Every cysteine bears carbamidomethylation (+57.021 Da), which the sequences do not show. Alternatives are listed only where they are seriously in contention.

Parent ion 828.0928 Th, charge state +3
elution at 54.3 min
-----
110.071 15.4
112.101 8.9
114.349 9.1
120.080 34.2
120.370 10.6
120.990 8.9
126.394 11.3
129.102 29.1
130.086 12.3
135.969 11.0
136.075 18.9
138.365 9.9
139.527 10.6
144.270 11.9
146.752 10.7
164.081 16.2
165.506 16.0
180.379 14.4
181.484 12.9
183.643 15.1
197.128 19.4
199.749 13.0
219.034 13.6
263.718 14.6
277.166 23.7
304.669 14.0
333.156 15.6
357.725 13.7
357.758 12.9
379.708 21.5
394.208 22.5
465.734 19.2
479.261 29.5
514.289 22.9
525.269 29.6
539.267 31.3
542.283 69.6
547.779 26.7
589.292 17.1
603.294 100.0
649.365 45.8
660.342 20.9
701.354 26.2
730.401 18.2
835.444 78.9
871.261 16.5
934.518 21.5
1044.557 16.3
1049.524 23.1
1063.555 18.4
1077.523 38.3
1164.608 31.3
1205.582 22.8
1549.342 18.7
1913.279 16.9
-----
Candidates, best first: {"(+26)-HLGAHPFSGFQLTEVWGLNFAK": "45%", "(+26)-HLGAHPFSGFQITEVWGLNFAK": "45%", "other": "10%"}
Observed mass: 2481.257 Da
Ion assignments (first sequence): 603.294 b(11)^2; 835.444 y(7); 542.283 b(5); 649.365 y(6); 1077.523 b(10); 120.080 immonium F; 539.267 b(10)^2; 1164.608 y(10); 479.261 y(4); 129.102 y(1)-H2O; 701.354 b(13)-H2O^2; 277.166 b(2); 1049.524 a(10); 514.289 a(5); 1205.582 b(11); 934.518 y(8); 465.734 b(9)^2; 1063.555 y(9); 164.081 b(1); 333.156 int GFQ; 110.071 immonium H; 130.086 y(1)-NH3

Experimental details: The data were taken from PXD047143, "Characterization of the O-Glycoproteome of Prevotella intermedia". Sample species: Prevotella intermedia ATCC 25611 = DSM 20706. Conditions of this sample: strain: ATCC 25611. Proteins were digested with trypsin. MS used: Orbitrap Fusion Lumos.